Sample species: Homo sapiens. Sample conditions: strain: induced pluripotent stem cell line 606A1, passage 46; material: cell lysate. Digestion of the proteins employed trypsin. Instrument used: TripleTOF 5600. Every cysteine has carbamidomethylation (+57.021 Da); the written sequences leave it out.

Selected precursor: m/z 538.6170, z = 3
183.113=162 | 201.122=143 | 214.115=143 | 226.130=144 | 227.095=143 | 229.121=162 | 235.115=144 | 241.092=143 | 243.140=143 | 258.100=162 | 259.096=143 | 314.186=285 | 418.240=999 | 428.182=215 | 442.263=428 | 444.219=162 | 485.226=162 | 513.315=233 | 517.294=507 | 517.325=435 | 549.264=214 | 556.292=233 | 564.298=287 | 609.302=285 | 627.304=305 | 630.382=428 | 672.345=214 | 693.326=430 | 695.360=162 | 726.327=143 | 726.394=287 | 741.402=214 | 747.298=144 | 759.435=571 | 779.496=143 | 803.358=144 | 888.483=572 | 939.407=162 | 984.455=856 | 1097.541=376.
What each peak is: y4 at 418.240 | b11 at 984.455 | y8 at 888.483 | y7 at 759.435 | y6 at 630.382 | b12 at 1097.541 | b8 at 627.304 | y3-NH3 at 314.186 | b8-H2O at 609.302 | b6 at 485.226 | b3 at 214.115
Best candidate: VGGEAAAAVEELVSGVR (confidence 0.90)
Bond coverage: 8 of 16
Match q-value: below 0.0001
Protein match: CDKN2AIP N-terminal-like protein (CDKN2AIPNL, Q96HQ2)
Location: 2-18
Organism: Homo sapiens
Residues whose order the peaks leave open: V1-G3, E4-A6, S14-R17